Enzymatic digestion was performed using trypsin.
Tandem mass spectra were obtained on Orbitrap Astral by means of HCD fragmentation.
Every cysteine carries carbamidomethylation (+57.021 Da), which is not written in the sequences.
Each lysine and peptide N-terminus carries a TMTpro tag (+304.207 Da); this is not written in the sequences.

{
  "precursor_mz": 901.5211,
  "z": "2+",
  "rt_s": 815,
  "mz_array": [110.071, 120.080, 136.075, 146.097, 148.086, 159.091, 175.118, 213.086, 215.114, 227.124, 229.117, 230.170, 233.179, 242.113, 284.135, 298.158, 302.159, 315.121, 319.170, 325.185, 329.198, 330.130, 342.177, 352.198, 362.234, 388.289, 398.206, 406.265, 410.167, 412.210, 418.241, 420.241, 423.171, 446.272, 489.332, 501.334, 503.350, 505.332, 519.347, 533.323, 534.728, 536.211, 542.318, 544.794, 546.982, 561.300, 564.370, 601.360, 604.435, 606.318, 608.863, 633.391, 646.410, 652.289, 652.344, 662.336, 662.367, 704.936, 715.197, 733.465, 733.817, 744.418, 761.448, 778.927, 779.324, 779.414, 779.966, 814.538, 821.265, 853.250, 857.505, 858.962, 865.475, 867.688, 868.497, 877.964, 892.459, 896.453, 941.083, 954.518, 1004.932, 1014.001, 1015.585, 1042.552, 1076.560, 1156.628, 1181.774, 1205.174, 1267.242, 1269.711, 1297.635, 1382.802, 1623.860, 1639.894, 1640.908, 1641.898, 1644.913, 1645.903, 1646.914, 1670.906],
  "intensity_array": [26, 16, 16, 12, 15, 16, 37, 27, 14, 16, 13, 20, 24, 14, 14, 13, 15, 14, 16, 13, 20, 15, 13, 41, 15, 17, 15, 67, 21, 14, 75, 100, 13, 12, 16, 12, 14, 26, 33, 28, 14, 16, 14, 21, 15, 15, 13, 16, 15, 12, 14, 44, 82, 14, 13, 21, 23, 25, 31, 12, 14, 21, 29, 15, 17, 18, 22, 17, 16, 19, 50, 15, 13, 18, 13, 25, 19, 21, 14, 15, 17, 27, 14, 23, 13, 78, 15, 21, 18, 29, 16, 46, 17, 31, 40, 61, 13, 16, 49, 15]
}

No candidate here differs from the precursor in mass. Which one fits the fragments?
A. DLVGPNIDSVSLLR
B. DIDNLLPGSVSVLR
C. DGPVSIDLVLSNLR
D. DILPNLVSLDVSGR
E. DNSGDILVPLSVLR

Result: D, DILPNLVSLDVSGR.

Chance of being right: 99%
Labelled peaks: 175.118 y1, 215.114 y2-NH3, 319.170 y3, 325.185 int. LPN, 418.241 y4, 420.241 b1, 505.332 a2, 533.323 b2, 646.410 b3, 857.505 b5, 1042.552 y10-NH3, 1156.628 y11, 1269.711 y12, 1382.802 y13